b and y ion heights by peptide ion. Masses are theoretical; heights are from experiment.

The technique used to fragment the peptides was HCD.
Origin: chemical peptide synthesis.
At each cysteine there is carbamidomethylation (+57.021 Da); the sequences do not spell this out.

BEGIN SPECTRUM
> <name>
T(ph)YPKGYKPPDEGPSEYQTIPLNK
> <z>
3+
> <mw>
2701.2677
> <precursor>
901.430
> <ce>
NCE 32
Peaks
147.11	0.06 = y(1)
261.16	0.22 = y(2)
374.24	0.05 = y(3)
471.29	1.00 = y(4)
584.38	0.05 = y(5)
645.34	0.03 = y(11)++
673.85	0.02 = y(12)++
685.42	0.07 = y(6)
813.48	0.03 = y(7)
844.41	0.03 = y(15)++
892.94	0.18 = y(16)++
976.55	0.04 = y(8)
1067.03	0.04 = y(19)++
1131.08	0.02 = y(20)++
1179.60	0.06 = y(21)++
1346.70	0.03 = y(12)
1475.74	0.03 = y(13)
1784.87	0.03 = y(16)
END SPECTRUM

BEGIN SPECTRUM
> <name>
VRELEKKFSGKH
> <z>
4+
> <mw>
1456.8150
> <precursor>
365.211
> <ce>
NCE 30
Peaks
156.08	1.00 = y(1)
193.11	0.03 = b(3)++
214.62	0.04 = y(4)++
256.18	0.16 = b(2)
341.19	0.12 = y(3)
352.20	0.06 = y(6)++
385.22	0.55 = b(3)
416.25	0.10 = y(7)++
428.23	0.17 = y(4)
434.92	0.09 = b(11)+++
442.27	0.09 = b(7)++
453.59	0.14 = y(11)+++
480.77	0.05 = y(8)++
498.30	0.22 = b(4)
515.81	0.07 = b(8)++
575.29	0.17 = y(5)
627.35	0.18 = b(5)
703.39	0.10 = y(6)
755.44	0.10 = b(6)
END SPECTRUM

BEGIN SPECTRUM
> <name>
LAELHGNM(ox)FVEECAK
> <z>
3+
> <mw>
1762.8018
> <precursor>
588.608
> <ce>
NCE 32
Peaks
147.11	0.22 = y(1)
185.13	0.39 = b(2)
218.15	0.16 = y(2)
314.17	0.05 = b(3)
368.19	0.04 = b(7)++
378.18	0.41 = y(3)
441.71	0.18 = b(8)++
507.22	0.31 = y(4)
564.31	0.04 = b(5)
636.27	1.00 = y(5)
669.28	0.46 = y(11)++
693.82	0.04 = b(12)++
725.83	0.18 = y(12)++
735.33	0.62 = y(6)
790.35	0.19 = y(13)++
825.87	0.41 = y(14)++
882.40	0.59 = y(7)
1029.48	0.23 = b(9)
1143.48	0.03 = y(9)
1200.50	0.22 = y(10)
END SPECTRUM

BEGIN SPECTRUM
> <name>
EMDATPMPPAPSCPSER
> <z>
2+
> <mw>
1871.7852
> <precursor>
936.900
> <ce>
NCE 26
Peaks
376.12	0.04 = b(3)
447.15	0.06 = b(4)
488.25	0.07 = y(4)
548.20	0.23 = b(5)
549.26	0.85 = y(10)++
614.78	0.02 = y(11)++
645.25	0.05 = b(6)
663.30	0.25 = y(12)++
713.83	0.11 = y(13)++
776.30	0.15 = b(7)
832.36	0.32 = y(7)
903.40	0.02 = y(8)
1000.45	0.12 = y(9)
1041.44	0.08 = b(10)
1097.50	1.00 = y(10)
1228.54	0.04 = y(11)
1325.60	0.66 = y(12)
1426.65	0.04 = y(13)
END SPECTRUM

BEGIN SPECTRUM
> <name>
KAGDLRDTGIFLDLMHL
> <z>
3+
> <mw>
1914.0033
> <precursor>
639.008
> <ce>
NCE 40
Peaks
132.10	0.04 = y(1)
200.14	0.04 = b(2)
269.16	1.00 = y(2)
372.19	0.05 = b(4)
400.20	0.12 = y(3)
457.74	0.04 = b(9)++
501.28	0.01 = y(8)++
513.29	0.07 = y(4)
514.28	0.12 = b(10)++
587.81	0.11 = b(11)++
637.83	0.03 = y(11)++
644.36	0.04 = b(12)++
701.87	0.24 = b(13)++
741.40	0.04 = y(6)
756.40	0.01 = b(7)
758.41	0.03 = b(14)++
772.42	0.03 = y(13)++
858.44	0.01 = y(15)++
888.46	0.03 = y(7)
893.96	0.03 = y(16)++
914.47	0.04 = b(9)
1027.55	0.05 = b(10)
1174.62	0.01 = b(11)
1274.64	0.11 = y(11)
1402.73	0.01 = b(13)
END SPECTRUM

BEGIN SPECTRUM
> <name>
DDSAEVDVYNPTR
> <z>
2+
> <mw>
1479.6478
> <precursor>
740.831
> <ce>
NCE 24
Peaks
175.12	0.03 = y(1)
231.06	0.11 = b(2)
276.17	0.02 = y(2)
318.09	0.16 = b(3)
373.22	0.37 = y(3)
389.13	0.14 = b(4)
487.26	0.32 = y(4)
518.17	0.39 = b(5)
546.77	0.01 = y(9)++
617.24	0.21 = b(6)
625.80	0.02 = y(11)++
650.33	0.53 = y(5)
732.27	0.12 = b(7)
749.39	0.23 = y(6)
831.34	0.12 = b(8)
864.42	1.00 = y(7)
963.49	0.62 = y(8)
994.40	0.05 = b(9)
1092.53	0.38 = y(9)
1108.44	0.02 = b(10)
1163.57	0.08 = y(10)
1250.60	0.02 = y(11)
END SPECTRUM

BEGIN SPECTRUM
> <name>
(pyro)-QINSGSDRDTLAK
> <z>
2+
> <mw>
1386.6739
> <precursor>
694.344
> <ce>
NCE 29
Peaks
147.11	0.83 = y(1)
218.15	1.00 = y(2)
225.12	0.16 = b(2)
331.23	0.13 = y(3)
339.17	0.48 = b(3)
352.21	0.12 = y(6)++
409.72	0.11 = y(7)++
426.20	0.24 = b(4)
432.28	0.50 = y(4)
453.24	0.06 = y(8)++
481.75	0.19 = y(9)++
483.22	0.07 = b(5)
525.26	0.39 = y(10)++
529.23	0.13 = b(10)++
547.31	0.06 = y(5)
570.25	0.07 = b(6)
582.29	0.43 = y(11)++
703.41	0.43 = y(6)
818.44	0.34 = y(7)
841.38	0.07 = b(8)
905.47	0.19 = y(8)
956.41	0.48 = b(9)
962.49	0.39 = y(9)
1049.52	0.18 = y(10)
1057.45	0.47 = b(10)
1170.54	0.66 = b(11)
1241.58	0.83 = b(12)
END SPECTRUM

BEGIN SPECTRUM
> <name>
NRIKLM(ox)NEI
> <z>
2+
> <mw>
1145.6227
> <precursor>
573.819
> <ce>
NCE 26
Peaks
271.15	0.09 = b(2)
375.19	0.10 = y(3)
384.24	0.11 = b(3)
386.73	0.11 = b(6)++
443.75	0.06 = b(7)++
508.27	1.00 = b(8)++
512.33	0.21 = b(4)
522.22	0.08 = y(4)
625.41	0.17 = b(5)
635.31	0.07 = y(5)
763.40	0.06 = y(6)
772.45	0.19 = b(6)
876.49	0.05 = y(7)
886.49	0.04 = b(7)
END SPECTRUM

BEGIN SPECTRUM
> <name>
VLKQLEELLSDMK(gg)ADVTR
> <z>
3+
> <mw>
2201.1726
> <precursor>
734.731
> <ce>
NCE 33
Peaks
175.12	0.11 = y(1)
213.16	0.16 = b(2)
276.17	0.12 = y(2)
356.22	0.04 = b(6)++
375.24	0.23 = y(3)
402.22	0.14 = y(6)++
420.74	0.06 = b(7)++
467.74	0.21 = y(7)++
469.31	0.17 = b(4)
477.29	0.05 = b(8)++
490.26	0.32 = y(4)
525.26	0.10 = y(8)++
561.30	0.94 = y(5)
568.77	0.20 = y(9)++
582.40	0.12 = b(5)
625.31	0.11 = y(10)++
711.44	0.06 = b(6)
803.44	0.53 = y(6)
840.48	0.24 = b(7)
867.44	0.08 = y(14)++
931.47	0.09 = y(15)++
934.48	0.35 = y(7)
953.57	0.42 = b(8)
995.52	0.30 = y(16)++
1049.50	0.40 = y(8)
1066.65	0.09 = b(9)
1136.54	1.00 = y(9)
1249.62	0.28 = y(10)
1268.71	0.10 = b(11)
1362.70	0.10 = y(11)
1620.79	0.05 = y(13)
END SPECTRUM

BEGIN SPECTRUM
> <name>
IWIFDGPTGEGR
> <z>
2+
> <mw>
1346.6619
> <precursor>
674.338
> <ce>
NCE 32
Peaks
175.12	0.02 = y(1)
232.14	0.08 = y(2)
300.17	1.00 = b(2)
413.25	0.08 = b(3)
418.20	0.03 = y(4)
519.25	0.01 = y(5)
616.30	0.11 = y(6)
673.33	0.64 = y(7)
788.35	0.23 = y(8)
935.42	0.47 = y(9)
1048.51	0.42 = y(10)
1234.59	0.02 = y(11)
END SPECTRUM

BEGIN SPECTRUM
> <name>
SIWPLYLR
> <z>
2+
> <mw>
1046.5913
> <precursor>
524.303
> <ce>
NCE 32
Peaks
175.12	0.11 = y(1)
201.12	0.09 = b(2)
288.20	0.03 = y(2)
331.21	0.11 = y(5)++
424.24	0.06 = y(6)++
451.27	0.09 = y(3)
564.35	0.08 = y(4)
661.40	1.00 = y(5)
847.48	0.32 = y(6)
END SPECTRUM

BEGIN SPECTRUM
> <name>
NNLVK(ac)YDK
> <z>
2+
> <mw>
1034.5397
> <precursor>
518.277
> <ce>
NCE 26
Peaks
147.11	0.09 = y(1)
229.09	0.69 = b(2)
262.14	0.11 = y(2)
306.18	0.01 = b(5)++
342.18	0.41 = b(3)
347.69	0.03 = y(5)++
404.23	0.05 = y(6)++
425.20	0.29 = y(3)
441.25	0.06 = b(4)
461.26	0.04 = y(7)++
595.31	0.84 = y(4)
611.35	0.02 = b(5)
694.38	1.00 = y(5)
807.46	0.63 = y(6)
921.50	0.06 = y(7)
END SPECTRUM

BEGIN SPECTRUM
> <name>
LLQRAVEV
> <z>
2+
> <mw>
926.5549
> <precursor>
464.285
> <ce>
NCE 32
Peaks
118.09	0.24 = y(1)
227.18	0.12 = b(2)
247.13	0.05 = y(2)
256.17	0.03 = b(4)++
291.69	0.03 = b(5)++
355.23	0.01 = b(3)
405.75	0.02 = b(7)++
407.74	0.01 = y(7)++
511.34	0.12 = b(4)
573.34	0.13 = y(5)
582.37	0.27 = b(5)
681.44	0.43 = b(6)
701.39	1.00 = y(6)
810.48	0.38 = b(7)
814.48	0.40 = y(7)
END SPECTRUM

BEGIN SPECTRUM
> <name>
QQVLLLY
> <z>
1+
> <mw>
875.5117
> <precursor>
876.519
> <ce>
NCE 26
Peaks
257.12	0.26 = b(2)
295.17	0.06 = y(2)
356.19	0.47 = b(3)
408.25	0.03 = y(3)
469.28	0.65 = b(4)
521.33	0.04 = y(4)
582.36	1.00 = b(5)
620.40	0.04 = y(5)
695.45	0.67 = b(6)
END SPECTRUM